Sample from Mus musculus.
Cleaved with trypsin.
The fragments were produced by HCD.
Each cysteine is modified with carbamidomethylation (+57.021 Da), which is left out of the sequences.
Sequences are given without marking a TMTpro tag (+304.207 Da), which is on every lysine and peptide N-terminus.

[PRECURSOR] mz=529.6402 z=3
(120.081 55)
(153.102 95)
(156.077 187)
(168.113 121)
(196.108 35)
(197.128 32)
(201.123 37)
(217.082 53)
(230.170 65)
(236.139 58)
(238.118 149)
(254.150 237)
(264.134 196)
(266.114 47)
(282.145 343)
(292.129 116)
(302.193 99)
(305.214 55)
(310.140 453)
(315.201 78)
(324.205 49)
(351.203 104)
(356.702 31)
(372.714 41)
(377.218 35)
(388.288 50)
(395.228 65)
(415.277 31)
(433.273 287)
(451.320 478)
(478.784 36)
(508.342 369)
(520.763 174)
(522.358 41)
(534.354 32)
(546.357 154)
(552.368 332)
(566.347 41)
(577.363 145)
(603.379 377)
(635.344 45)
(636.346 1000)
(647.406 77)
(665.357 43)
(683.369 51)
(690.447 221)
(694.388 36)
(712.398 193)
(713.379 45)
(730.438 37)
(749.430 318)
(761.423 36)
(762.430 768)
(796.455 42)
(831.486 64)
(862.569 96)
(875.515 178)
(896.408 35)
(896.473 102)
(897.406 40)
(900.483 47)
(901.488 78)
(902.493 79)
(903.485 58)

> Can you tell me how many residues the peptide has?
8 residues long.

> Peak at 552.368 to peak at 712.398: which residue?
The step is 160.030; cysteine (C) with carbamidomethylation has residue mass 160.031 and matches it.

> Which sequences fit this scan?
QLTDLCTK [confident, 99%]

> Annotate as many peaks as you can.
| m/z | ion |
|---|---|
| 305.21 | intact tag |
| 356.70 | y3^2 |
| 433.27 | b1 |
| 451.32 | y1 |
| 534.35 | y2-H2O |
| 546.36 | b2 |
| 552.37 | y2 |
| 647.41 | b3 |
| 694.39 | y3-H2O |
| 712.40 | y3 |
| 762.43 | b4 |
| 875.52 | b5 |

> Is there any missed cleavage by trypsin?
The peptide contains none.